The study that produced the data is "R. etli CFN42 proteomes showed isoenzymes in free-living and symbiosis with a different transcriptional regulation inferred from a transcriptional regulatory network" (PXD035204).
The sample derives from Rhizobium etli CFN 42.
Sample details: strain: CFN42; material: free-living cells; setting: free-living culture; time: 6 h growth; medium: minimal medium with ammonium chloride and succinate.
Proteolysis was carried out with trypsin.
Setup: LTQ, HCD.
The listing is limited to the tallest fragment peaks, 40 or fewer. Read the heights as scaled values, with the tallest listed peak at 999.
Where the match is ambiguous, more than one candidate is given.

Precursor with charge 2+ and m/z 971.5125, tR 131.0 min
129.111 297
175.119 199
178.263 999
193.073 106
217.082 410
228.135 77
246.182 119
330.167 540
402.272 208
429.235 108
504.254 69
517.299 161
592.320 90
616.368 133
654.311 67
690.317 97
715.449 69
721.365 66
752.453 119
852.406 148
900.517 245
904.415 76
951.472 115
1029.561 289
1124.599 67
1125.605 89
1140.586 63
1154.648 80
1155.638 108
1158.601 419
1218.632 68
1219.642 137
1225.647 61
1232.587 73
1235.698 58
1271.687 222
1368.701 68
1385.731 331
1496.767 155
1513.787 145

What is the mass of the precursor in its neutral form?
Taking the proton mass 1.00728 off the m/z and then multiplying by 2 gives 1941.010 Da.

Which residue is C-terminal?
That is lysine (K).

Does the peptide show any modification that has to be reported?
Nope.

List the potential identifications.
SEIVQNLEEGQVVDGVVK
Estimated probability: 0.99

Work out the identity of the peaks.
217.082: b2; 228.135: int(VQ); 246.182: y2; 330.167: b3; 402.272: y4; 429.235: b4; 517.299: y5; 616.368: y6; 654.311: b6-NH3; 900.517: y9; 1029.561: y10; 1140.586: y11-H2O; 1158.601: y11; 1271.687: y12; 1368.701: y13-NH3; 1385.731: y13; 1496.767: y14-NH3; 1513.787: y14

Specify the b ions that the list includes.
b2, b3 and b4.

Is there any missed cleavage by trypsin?
No.

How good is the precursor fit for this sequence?
Calculation gives m/z 971.5100, hence an error of +2.6 ppm.

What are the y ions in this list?
y2, y4, y5, y6, y9, y10, y11, y12, y13 and y14.